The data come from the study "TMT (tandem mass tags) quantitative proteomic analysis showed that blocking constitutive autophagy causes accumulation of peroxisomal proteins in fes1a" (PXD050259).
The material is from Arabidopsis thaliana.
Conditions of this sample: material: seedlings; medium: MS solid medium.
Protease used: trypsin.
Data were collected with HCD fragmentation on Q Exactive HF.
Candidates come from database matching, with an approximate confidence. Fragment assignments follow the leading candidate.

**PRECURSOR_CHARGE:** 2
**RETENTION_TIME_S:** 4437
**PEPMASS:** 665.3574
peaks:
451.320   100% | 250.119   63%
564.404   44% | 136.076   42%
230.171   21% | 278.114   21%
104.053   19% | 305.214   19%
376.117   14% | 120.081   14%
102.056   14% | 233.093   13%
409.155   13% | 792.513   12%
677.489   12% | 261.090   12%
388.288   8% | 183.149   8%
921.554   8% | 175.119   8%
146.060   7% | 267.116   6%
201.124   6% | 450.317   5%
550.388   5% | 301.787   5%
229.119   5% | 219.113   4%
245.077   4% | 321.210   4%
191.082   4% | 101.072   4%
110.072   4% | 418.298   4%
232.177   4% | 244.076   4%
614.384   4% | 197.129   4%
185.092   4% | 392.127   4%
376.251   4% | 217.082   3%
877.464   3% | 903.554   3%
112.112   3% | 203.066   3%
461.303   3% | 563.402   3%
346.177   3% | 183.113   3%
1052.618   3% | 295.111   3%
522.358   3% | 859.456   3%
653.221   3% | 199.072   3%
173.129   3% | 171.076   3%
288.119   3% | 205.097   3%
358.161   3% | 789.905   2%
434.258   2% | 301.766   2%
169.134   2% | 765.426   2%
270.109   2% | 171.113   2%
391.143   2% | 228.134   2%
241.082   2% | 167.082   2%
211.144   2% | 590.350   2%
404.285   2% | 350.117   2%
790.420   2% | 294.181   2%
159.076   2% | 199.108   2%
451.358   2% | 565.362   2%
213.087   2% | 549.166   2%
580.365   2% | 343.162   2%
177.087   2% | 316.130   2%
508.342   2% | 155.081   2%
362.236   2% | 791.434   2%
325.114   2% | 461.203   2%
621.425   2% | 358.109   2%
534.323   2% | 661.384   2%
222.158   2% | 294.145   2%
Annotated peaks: 102.06 -> immonium E | 104.05 -> immonium M | 136.08 -> immonium Y | 201.12 -> int(DL-CO) | 217.08 -> int(ED-CO) | 229.12 -> int(DL) | 245.08 -> int(ED) | 250.12 -> a2 | 261.09 -> b2-NH3 | 267.12 -> int(YM-CO) | 278.11 -> b2 | 295.11 -> int(YM) | 305.21 -> tag ion | 358.11 -> int(MED-H2O) | 358.16 -> int(EDL) | 376.12 -> int(MED) | 391.14 -> b3-H2O | 392.13 -> b3-NH3 | 409.16 -> b3 | 451.32 -> y1 | 564.40 -> y2 | 653.22 -> b5 | 677.49 -> y3 | 792.51 -> y4 | 903.55 -> y5-H2O | 921.55 -> y5
Sequence: NYMEDLLK(+304.21) [99%]
Molecular formula: C53[13C]7H97N11[15N]2O18S | Calculated mass: 1328.6971 Da | Matched intensity: 62% | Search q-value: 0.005 | Neutral mass: 1328.700 Da